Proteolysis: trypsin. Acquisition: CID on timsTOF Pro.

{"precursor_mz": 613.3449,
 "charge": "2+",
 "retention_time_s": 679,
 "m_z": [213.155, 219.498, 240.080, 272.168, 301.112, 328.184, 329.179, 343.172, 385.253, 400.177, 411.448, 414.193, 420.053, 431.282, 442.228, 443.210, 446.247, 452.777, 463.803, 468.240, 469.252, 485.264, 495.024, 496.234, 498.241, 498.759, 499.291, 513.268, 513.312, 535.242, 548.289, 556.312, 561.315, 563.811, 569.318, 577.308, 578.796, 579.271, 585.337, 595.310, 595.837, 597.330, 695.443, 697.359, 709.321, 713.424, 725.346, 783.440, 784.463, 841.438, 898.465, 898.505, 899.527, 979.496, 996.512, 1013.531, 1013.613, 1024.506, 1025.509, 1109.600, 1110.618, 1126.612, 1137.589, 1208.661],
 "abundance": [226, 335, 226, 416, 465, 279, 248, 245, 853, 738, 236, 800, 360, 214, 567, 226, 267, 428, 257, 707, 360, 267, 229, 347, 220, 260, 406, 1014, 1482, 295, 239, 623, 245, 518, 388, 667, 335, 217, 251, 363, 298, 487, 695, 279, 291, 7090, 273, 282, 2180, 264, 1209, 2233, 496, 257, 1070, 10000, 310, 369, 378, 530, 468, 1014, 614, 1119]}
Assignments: y2 +RP = 272.168, y3 +I = 385.253, y4 +Q = 513.312, y6 +VT = 713.424, y7 +A = 784.463, y8 +N = 898.505, y9 +D = 1013.531, y10 +L = 1126.612, y10++ = 563.811, b2 +VL = 213.155, b3 +D = 328.184, b4 +N = 442.228, b5 +A = 513.268, b8 +VTQ = 841.438, b10 +IR = 1110.618, y5-NH3 = 597.330, y9-NH3 = 996.512, y9-NH3++ = 498.759, y10-NH3 = 1109.600, b5-NH3 = 496.234, b6-NH3 = 595.310, internal-DNA = 301.112, internal-VTQ = 329.179, internal-DNAV = 400.177, internal-LDNA = 414.193
Candidates:
1) VLDNAVTQIRP | near certain
Modified residues: none; Chemical formula: C53H92N16O17; Calculated monoisotopic mass: 1224.6826 Da; Precursor mass error: -6.0 ppm; Explained intensity: 69%; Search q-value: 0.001; Peptide ends: one end was not made by the enzyme